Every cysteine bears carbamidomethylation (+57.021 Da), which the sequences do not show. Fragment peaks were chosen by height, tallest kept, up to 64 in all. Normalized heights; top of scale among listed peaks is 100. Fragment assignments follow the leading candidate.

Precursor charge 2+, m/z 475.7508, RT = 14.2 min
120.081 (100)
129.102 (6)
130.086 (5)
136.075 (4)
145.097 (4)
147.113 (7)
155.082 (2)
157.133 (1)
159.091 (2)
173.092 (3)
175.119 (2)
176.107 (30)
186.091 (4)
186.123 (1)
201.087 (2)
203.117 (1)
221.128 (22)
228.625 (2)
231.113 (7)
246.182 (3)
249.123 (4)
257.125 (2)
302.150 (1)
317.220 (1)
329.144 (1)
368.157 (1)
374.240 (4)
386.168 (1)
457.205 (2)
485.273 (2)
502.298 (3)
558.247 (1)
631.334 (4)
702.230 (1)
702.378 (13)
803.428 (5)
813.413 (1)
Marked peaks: 147.11 [y1] | 246.18 [y2] | 317.22 [y3] | 374.24 [y4] | 502.30 [y5] | 631.33 [y6] | 702.38 [y7] | 803.43 [y8] | 249.12 [b2] | 129.10 [y1-18] | 130.09 [y1-17] | 485.27 [y5-17] | 231.11 [b2-18] | 302.15 [b3-18] | 221.13 [a2] | 145.10 [internal TA-28] | 155.08 [internal TA-18] | 173.09 [internal TA] | 201.09 [internal AE] | 257.13 [internal QGA] | 329.14 [internal AEQ] | 386.17 [internal AEQG] | 120.08 [F immonium]
Putative peptide: FTAEQGAVK (secure, 99%)
Modified residues: none | Molecular formula: C42H67N11O14 | Monoisotopic mass: 949.4869 Da | Precursor error: +0.2 ppm | Matched intensity: 79% | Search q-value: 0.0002 | Precursor neutral mass: 949.487 Da | Stretches of unproven order: none

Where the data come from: Protein cleavage by trypsin. The mass spectrometer used was Q Exactive HF, with HCD as the fragmentation method.